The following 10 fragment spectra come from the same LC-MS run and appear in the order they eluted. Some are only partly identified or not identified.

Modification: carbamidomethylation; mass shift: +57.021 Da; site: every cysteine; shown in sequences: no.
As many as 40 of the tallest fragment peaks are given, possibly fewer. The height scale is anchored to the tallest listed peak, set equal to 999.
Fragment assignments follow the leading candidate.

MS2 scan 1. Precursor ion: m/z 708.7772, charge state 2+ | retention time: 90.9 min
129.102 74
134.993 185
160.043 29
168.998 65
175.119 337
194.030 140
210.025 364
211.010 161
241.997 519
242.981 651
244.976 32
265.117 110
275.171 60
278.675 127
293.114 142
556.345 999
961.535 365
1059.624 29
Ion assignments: no ion series assigned
Best candidate: no confident match
Precursor neutral mass: 1415.540 Da

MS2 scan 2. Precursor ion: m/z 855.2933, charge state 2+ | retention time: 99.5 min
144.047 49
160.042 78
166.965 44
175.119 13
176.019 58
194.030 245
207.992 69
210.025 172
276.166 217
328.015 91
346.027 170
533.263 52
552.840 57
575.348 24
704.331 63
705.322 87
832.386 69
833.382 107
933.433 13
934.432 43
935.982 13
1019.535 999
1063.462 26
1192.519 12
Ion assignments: no ion series assigned
Best candidate: no reliable match
Precursor neutral mass: 1708.572 Da

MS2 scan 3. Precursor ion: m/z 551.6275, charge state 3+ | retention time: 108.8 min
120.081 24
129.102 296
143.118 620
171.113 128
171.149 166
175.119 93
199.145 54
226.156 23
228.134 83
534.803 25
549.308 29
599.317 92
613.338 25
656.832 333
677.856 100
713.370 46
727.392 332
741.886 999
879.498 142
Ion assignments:
m/z 741.886: y13^2
m/z 143.118: a2
m/z 656.832: y11^2
m/z 171.113: b2
m/z 175.119: y1
m/z 599.317: y10^2
m/z 228.134: b3
m/z 713.370: y12^2
m/z 534.803: y9^2
Best candidate: GLGLDEVREHTSAIR
Match confidence: 90%
Other contenders: none
Chemical formula: C69H117N23O24
Bond coverage: 6 of 14
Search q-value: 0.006
Taxon: Pseudomonas putida
Precursor neutral mass: 1651.861 Da

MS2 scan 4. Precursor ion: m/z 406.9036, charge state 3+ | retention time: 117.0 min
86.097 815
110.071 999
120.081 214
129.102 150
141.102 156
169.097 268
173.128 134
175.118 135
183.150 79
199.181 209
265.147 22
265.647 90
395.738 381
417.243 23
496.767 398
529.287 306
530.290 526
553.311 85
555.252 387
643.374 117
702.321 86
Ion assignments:
m/z 86.097: immonium L/I
m/z 496.767: y8^2
m/z 395.738: y6^2
m/z 120.081: immonium F
m/z 199.181: a2
m/z 175.118: y1
m/z 553.311: y9^2
Best candidate: LISDFRVNVR
Match confidence: 90%
Other contenders: none
Chemical formula: C54H91N17O15
Bond coverage: 4 of 9
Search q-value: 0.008
Taxon: Pseudomonas putida
Precursor neutral mass: 1217.689 Da

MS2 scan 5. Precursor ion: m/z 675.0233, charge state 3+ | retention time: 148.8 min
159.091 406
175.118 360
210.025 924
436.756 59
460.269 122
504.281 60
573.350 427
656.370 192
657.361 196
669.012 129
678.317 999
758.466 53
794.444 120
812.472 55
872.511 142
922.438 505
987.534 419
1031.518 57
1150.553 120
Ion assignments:
m/z 678.317: b5
m/z 922.438: b7
m/z 573.350: y4
m/z 987.534: y8
m/z 159.091: immonium W
m/z 175.118: y1
m/z 872.511: y7
m/z 669.012: precursor-NH3^3
m/z 460.269: y3
m/z 1150.553: b9
m/z 436.756: y7^2
m/z 758.466: y6
Best candidate: RYTQEPFLDNGKLVWR with an M+1 precursor
Match confidence: 90%
Other contenders: none
Chemical formula: C93H140N26O25
Bond coverage: 8 of 15
Precursor neutral mass: 2022.048 Da (M+1 peak)

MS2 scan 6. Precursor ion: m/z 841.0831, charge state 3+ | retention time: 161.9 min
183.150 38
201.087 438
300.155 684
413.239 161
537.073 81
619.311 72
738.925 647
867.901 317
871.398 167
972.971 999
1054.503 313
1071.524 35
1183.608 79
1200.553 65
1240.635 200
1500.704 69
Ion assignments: no ion series assigned
Best candidate: unassigned
Precursor neutral mass: 2520.227 Da

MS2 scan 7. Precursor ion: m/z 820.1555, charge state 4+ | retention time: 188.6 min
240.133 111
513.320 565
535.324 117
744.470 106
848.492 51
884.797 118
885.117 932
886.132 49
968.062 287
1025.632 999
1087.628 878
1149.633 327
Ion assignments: no ion series assigned
Best candidate: unassigned
Precursor neutral mass: 3276.593 Da

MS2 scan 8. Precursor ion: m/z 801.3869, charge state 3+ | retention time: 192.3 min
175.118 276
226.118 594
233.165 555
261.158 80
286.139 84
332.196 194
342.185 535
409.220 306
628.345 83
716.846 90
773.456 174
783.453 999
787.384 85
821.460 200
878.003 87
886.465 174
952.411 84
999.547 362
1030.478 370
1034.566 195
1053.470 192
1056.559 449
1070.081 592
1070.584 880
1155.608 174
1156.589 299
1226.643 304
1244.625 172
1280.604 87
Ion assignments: no ion series assigned
Best candidate: no peptide assigned
Precursor neutral mass: 2401.139 Da

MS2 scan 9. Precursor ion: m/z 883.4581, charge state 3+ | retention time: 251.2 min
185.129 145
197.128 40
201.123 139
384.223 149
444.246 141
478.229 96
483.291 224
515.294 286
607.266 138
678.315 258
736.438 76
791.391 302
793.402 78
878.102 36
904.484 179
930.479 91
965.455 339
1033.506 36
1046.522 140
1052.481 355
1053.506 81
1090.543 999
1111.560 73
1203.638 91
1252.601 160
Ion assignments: no ion series assigned
Best candidate: none found
Precursor neutral mass: 2647.352 Da

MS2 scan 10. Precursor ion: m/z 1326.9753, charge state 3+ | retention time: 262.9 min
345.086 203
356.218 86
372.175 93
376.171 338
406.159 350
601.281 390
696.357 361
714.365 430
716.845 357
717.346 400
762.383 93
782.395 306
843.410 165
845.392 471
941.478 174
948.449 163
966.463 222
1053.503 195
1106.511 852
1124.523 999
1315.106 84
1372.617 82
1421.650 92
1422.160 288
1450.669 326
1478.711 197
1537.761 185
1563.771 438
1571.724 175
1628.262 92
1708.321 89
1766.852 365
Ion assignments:
m/z 1124.523: b11
m/z 1106.511: b11-H2O
m/z 1563.771: b16
m/z 406.159: internal-FEE
m/z 376.171: y3
m/z 1450.669: b15
m/z 966.463: b9
m/z 1053.503: b10
m/z 948.449: b9-H2O
m/z 372.175: internal-EEL
m/z 762.383: b7-H2O
m/z 356.218: internal-ELL
Best candidate: IIGMTTYGESAPASALFEEFGFTLENILGTAEELLED
Match confidence: 60%
Other contenders: none
Precursor neutral mass: 3977.904 Da

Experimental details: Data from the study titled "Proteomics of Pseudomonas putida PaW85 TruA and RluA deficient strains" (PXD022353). The specimen is from Pseudomonas putida KT2440. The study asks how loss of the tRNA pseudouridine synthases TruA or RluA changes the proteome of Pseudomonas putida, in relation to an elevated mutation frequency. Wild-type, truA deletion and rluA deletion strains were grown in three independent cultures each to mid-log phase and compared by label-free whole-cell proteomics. Recorded for this sample: strain: PaW85 (KT2440 isogenic); material: whole cells; genotype: rluA deletion; medium: M9 glucose + casamino acids; time: mid-log phase. Protein cleavage by trypsin. The experiment used LTQ Orbitrap XL as its mass spectrometer.